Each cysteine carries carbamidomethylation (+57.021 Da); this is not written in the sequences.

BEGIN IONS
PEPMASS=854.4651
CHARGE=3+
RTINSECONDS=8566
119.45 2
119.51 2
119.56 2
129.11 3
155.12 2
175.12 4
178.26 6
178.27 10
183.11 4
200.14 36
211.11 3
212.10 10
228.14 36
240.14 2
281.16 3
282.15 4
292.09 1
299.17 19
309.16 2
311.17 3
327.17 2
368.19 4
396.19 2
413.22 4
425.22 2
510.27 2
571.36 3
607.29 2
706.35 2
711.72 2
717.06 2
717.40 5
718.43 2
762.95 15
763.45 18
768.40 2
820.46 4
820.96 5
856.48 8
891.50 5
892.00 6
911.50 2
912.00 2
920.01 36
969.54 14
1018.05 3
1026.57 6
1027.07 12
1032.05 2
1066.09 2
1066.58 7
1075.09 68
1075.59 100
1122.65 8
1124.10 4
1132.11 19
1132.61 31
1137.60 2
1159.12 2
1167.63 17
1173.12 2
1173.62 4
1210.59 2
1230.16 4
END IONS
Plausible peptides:
* NLANPNVGAADFVRPGHIFPLVSR, 0.99
Mods: none
Calculated monoisotopic mass: 2560.3663 Da
Intensity explained: 87%
Bond coverage: 13 of 23
Measured neutral mass: 2560.373 Da
Order taken from the database: N1-L2, F12-R14, P15-I18, P20-S23
Fragment assignments: y(1)+ (175.12) | y(5)+ (571.36) | y(6)+ (718.43) | y(10)+ (1122.65) | y(13)++ (762.95) | y(14)++ (820.46) | y(16)++ (891.50) | y(17)++ (920.01) | y(18)++ (969.54) | y(19)++ (1026.57) | y(20)++ (1075.09) | y(21)++ (1132.11) | y(22)++ (1167.63) | b(2)+ (228.14) | b(3)+ (299.17) | b(4)+ (413.22) | b(5)+ (510.27) | y(17)-NH3++ (911.50) | y(19)-NH3++ (1018.05) | y(20)-H2O++ (1066.09) | y(20)-NH3++ (1066.58) | y(22)-NH3++ (1159.12) | b(2)-NH3+ (211.11) | b(3)-H2O+ (281.16) | b(3)-NH3+ (282.15) | b(4)-NH3+ (396.19) | b(6)-NH3+ (607.29) | b(7)-NH3+ (706.35) | a(2)+ (200.14) | int NP (212.10) | int PNV (311.17) | int PNVG (368.19) | int NPNV (425.22) | y(13)++ M+1 (763.45) | y(14)++ M+1 (820.96) | y(16)++ M+1 (892.00) | y(17)-NH3++ M+1 (912.00) | y(19)++ M+1 (1027.07) | y(20)++ M+1 (1075.59) | y(21)++ M+1 (1132.61)

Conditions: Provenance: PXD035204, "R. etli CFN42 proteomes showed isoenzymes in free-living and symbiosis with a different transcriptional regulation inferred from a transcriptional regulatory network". Sample origin: Rhizobium etli CFN 42. Sample details: strain: CFN42; material: bacteroids from root nodules; setting: symbiosis with Phaseolus vulgaris; time: 18 days post-inoculation. Proteins were cut into peptides with trypsin. Acquisition: HCD on LTQ.